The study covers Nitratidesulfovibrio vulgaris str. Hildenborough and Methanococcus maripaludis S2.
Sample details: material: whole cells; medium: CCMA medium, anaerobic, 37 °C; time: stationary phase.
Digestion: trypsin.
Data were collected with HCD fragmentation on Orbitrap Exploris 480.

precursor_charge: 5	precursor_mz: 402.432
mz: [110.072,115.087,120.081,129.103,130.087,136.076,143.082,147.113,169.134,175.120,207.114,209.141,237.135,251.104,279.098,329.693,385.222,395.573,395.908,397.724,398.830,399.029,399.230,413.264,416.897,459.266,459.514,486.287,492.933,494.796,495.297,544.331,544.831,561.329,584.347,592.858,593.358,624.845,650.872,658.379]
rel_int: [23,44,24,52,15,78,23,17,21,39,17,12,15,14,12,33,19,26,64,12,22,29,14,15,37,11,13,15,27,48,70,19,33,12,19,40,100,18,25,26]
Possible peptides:
#1 HVKEGDVLRVDLDKGTVK (60%)
Interpreted peaks: 110.072 Imm-H | 129.103 y1-H2O+ | 130.087 y1-NH3+ | 147.113 y1+ | 209.141 a2+ | 237.135 b2+ | 398.830 precursor-H2O^5 | 399.029 precursor-NH3^5 | 399.230 precursor-NH3^5 isotope | 416.897 b11+++ | 492.933 b13+++ | 624.845 b11++